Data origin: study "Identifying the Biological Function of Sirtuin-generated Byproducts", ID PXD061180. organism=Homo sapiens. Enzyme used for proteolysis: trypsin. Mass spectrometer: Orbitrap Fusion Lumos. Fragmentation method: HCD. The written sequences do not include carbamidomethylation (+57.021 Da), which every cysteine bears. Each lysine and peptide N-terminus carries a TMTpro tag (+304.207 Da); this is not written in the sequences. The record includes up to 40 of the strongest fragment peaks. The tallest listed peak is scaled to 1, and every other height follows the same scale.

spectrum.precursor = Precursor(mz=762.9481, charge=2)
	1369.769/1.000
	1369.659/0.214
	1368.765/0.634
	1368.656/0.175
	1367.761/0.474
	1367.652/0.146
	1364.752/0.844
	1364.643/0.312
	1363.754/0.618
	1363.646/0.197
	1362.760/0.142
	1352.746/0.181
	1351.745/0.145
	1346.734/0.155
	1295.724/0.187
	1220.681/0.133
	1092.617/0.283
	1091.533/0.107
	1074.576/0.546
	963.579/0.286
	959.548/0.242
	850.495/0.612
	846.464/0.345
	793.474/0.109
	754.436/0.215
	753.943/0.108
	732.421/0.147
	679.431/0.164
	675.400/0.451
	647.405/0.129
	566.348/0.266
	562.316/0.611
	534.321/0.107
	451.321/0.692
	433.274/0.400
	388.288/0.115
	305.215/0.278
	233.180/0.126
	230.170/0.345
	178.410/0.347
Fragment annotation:
m/z 305.215: whole tag
m/z 433.274: b1
m/z 451.321: y1
m/z 534.321: a2
m/z 562.316: b2
m/z 566.348: y2
m/z 647.405: a3
m/z 675.400: b3
m/z 679.431: y3
m/z 732.421: b4
m/z 753.943: p-H2O(2+)
m/z 754.436: p-NH3(2+)
m/z 793.474: y4
m/z 846.464: b5
m/z 850.495: y5
m/z 959.548: b6
m/z 963.579: y6
m/z 1074.576: b7
m/z 1092.617: y7
Possible sequences:
1) QEIGNLDK [0.99]
Modified residues: only the fixed ones
Elemental formula: C54[13C]14H115N13[15N]4O21
Monoisotopic mass: 1523.8805 Da
Mass error: +0.8 ppm
Matched intensity: 48%
Bonds covered: 7 of 7
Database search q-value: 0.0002
Protein match: Serine palmitoyltransferase 2 (SPTLC2, O15270)
Position in protein: 208-215
Species: Homo sapiens
Precursor neutral mass: 1523.882 Da
Order taken from the database: none